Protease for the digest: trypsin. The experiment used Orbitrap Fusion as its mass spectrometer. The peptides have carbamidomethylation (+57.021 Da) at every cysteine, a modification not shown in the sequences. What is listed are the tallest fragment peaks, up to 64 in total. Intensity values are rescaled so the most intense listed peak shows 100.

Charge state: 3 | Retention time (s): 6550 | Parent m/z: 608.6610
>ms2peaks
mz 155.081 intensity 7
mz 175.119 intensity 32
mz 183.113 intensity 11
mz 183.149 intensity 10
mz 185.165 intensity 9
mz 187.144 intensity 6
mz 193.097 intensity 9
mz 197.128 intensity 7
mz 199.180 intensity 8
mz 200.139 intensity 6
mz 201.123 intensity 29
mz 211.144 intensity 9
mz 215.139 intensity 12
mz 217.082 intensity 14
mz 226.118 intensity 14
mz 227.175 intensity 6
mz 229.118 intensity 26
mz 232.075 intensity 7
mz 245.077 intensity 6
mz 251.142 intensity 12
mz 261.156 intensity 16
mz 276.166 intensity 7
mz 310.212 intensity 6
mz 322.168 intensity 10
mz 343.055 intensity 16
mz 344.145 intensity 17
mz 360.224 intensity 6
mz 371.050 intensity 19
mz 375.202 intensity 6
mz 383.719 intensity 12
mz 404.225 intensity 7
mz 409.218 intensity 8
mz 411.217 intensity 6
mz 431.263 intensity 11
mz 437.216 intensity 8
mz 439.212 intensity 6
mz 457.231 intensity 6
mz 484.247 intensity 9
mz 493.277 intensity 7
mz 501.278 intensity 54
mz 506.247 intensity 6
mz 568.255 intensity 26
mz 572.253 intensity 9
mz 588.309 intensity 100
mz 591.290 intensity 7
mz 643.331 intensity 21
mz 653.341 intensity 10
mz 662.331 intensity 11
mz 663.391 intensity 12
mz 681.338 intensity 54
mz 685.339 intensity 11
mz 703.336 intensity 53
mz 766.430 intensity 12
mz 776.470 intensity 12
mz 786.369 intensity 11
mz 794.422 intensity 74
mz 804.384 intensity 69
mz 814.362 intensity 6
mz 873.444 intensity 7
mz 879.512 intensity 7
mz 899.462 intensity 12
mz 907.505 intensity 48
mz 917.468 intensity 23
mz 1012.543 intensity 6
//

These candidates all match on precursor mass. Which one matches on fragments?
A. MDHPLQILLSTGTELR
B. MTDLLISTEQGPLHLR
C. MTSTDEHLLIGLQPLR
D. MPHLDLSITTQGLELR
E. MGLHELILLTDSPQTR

E
Counting the matched b and y ions gives 1 for A, 1 for B, 1 for C, 1 for D and 14 for E.

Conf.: 0.99
Peak labels:
175.119 → y_1
187.144 → LT-CO internal
197.128 → LT-H2O internal
199.180 → LI-CO internal
215.139 → LT internal
217.082 → TD internal
226.118 → PQ internal
227.175 → LI internal
251.142 → y_4 2+
276.166 → y_2
404.225 → y_3
411.217 → a_4
437.216 → GLHE internal
439.212 → b_4
484.247 → y_4-NH3
493.277 → LHEL internal
501.278 → y_4
568.255 → b_5
588.309 → y_5
653.341 → b_12-H2O 2+
681.338 → b_6
703.336 → y_6
766.430 → a_7
786.369 → y_7-H2O
794.422 → b_7
804.384 → y_7
879.512 → a_8
899.462 → y_8-H2O
907.505 → b_8
917.468 → y_8
1012.543 → y_9-H2O